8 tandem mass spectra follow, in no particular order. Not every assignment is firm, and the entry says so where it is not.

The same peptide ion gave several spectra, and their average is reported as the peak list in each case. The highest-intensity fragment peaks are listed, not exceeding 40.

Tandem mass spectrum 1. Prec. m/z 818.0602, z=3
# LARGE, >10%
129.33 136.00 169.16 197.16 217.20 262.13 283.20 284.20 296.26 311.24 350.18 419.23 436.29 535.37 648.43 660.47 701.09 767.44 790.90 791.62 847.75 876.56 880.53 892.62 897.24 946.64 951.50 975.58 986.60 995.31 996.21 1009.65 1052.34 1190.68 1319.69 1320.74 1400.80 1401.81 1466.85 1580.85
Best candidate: SDM[+15.9949]NPVVINFGSSIVLDRDDDK [confident, 99%]
What each peak is: 995.31 (y18²⁺), 847.75 (y15²⁺), 897.24 (y16²⁺), 262.13 (y2), 1319.69 (y12), 1052.34 (y19²⁺), 648.43 (y5), 790.90 (y14²⁺), 350.18 (b3), 975.58 (y8), 1320.74 (y12 isotope), 876.56 (y7), 436.29 (a4), 1190.68 (b11), 1580.85 (y14), 660.47 (y12²⁺ or b6), 1466.85 (y13), 946.64 (y17²⁺), 986.60 (b9)

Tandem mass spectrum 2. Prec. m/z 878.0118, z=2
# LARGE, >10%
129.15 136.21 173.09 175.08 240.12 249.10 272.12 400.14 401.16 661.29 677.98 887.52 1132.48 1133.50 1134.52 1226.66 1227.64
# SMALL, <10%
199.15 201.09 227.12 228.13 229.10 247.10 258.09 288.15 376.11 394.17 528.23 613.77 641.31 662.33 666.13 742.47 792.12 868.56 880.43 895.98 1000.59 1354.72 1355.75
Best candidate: TAVEKPELFVLKPQR [confident, 99%]
What each peak is: 1226.66 (y10), 677.98 (y11²⁺), 173.09 (b2), 272.12 (b3), 400.14 (y3), 175.08 (y1), 401.16 (b4), 887.52 (y7), 868.56 (b8), 1000.59 (y8), 528.23 (y4), 613.77 (y10²⁺), 792.12 (y13²⁺), 742.47 (y12²⁺), 1354.72 (y11), 641.31 (y5), 1355.75 (b12)

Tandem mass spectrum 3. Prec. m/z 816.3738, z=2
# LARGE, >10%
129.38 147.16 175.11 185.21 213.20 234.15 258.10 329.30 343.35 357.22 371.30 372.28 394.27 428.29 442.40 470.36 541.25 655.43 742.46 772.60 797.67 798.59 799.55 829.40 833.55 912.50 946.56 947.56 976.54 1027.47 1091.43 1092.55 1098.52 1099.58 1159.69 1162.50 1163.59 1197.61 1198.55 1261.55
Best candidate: SGILVADM[+15.9949]SSNFC[+57.0215]SK [confident, 99%]
What each peak is: 258.10 (b3), 1162.50 (y10), 371.30 (b4), 1091.43 (y9), 394.27 (y3), 1163.59 (y10 isotope), 829.40 (y7), 1261.55 (y11), 541.25 (y4), 442.40 (a5), 234.15 (y2), 470.36 (b5), 976.54 (y8), 655.43 (y5), 742.46 (y6), 372.28 (b4 isotope), 147.16 (y1), 1092.55 (y9 isotope), 343.35 (a4)

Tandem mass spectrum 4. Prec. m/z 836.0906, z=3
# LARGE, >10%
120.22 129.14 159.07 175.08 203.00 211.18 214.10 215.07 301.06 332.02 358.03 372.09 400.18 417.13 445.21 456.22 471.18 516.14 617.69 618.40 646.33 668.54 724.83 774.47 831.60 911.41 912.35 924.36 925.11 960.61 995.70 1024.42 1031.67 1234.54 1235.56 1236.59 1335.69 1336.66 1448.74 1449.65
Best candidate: SDELAAAWN[+0.9840]VLTPIIHEIDQNR [confident, 99%]
What each peak is: 1234.54 (y10), 1235.56 (y10 isotope), 332.02 (b3), 911.41 (y7), 203.00 (b2), 1335.69 (y11), 417.13 (y3), 159.07 (immonium W), 1031.67 (y18²⁺), 668.54 (y11²⁺), 400.18 (y3-NH3), 960.61 (y16²⁺), 175.08 (y1), 774.47 (y13²⁺ or y6), 1336.66 (y11 isotope), 1448.74 (y12), 456.22 (y7²⁺), 445.21 (b4), 724.83 (y12²⁺), 925.11 (y15²⁺), 912.35 (y7 isotope), 1449.65 (y12 isotope), 516.14 (b5), 1024.42 (y8)

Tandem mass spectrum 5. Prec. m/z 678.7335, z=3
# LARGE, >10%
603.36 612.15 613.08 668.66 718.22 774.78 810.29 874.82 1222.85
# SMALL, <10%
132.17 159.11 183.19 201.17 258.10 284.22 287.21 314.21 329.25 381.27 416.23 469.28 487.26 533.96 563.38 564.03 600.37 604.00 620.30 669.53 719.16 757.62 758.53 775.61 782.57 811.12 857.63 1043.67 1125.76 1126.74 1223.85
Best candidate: SAQEAIVLPPFVAIAVRPR [confident, 99%]
What each peak is: 612.15 (y11²⁺), 718.22 (y13²⁺), 774.78 (y14²⁺), 668.66 (y12²⁺), 810.29 (y15²⁺), 1222.85 (y11), 874.82 (y16²⁺), 603.36 (y11-NH3²⁺ or y11-H2O²⁺), 1125.76 (y10), 1223.85 (y11 isotope), 487.26 (b5), 563.38 (y10²⁺), 159.11 (b2), 782.57 (y7), 416.23 (b4), 287.21 (b3), 600.37 (b6), 1126.74 (y10 isotope), 469.28 (b5-H2O)

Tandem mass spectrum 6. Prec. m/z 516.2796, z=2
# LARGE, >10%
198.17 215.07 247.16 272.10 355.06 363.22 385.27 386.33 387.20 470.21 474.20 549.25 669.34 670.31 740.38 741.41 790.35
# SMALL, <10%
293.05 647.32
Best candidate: SGFASIPQPK [tentative, 60%]
What each peak is: 740.38 (y7), 669.34 (y6), 741.41 (y7 isotope), 670.31 (y6 isotope), 355.06 (y3-NH3), 363.22 (b4)

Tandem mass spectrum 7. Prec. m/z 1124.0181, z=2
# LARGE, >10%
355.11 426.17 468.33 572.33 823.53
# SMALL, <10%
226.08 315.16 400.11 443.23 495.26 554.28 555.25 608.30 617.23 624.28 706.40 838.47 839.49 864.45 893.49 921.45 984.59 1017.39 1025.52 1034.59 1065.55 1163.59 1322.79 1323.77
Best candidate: TAEAAQPSAGAEELGSAAS[+79.9663]PPVR [fairly confident, 85%]
What each peak is: 468.33 (y4), 426.17 (b5-H2O), 823.53 (y9-H3PO4), 355.11 (b4-H2O), 572.33 (b6), 608.30 (y6-H3PO4), 921.45 (y9), 554.28 (b6-H2O), 1322.79 (y14-H3PO4), 838.47 (y17²⁺), 1065.55 (y11-H3PO4), 864.45 (y8), 1034.59 (y10), 893.49 (y18-H2O²⁺), 706.40 (y6), 1323.77 (y14-H3PO4 isotope), 1017.39 (y10-NH3), 1163.59 (y11), 617.23 (y5-H2O)

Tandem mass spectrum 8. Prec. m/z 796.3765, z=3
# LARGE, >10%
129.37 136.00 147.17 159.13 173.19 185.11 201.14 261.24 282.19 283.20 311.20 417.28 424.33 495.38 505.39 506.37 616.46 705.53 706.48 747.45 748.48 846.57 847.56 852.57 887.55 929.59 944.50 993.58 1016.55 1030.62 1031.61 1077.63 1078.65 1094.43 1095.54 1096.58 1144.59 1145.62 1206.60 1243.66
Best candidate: SIGEGRDATEQFDEFPLAYNK [confident, 99%]
What each peak is: 173.19 (a2), 705.53 (y6), 1094.43 (y19²⁺), 136.00 (immonium Y), 1096.58 (y9), 1016.55 (b10), 495.38 (y4), 1144.59 (b11), 852.57 (y7), 706.48 (y6 isotope), 261.24 (y2), 424.33 (y3), 201.14 (b2), 147.17 (y1), 887.55 (b9), 1243.66 (y10), 1145.62 (b11 isotope)

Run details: Sample: Zea mays. Frag. method: HCD. Expect fragment mass errors of up to 0.5 m/z.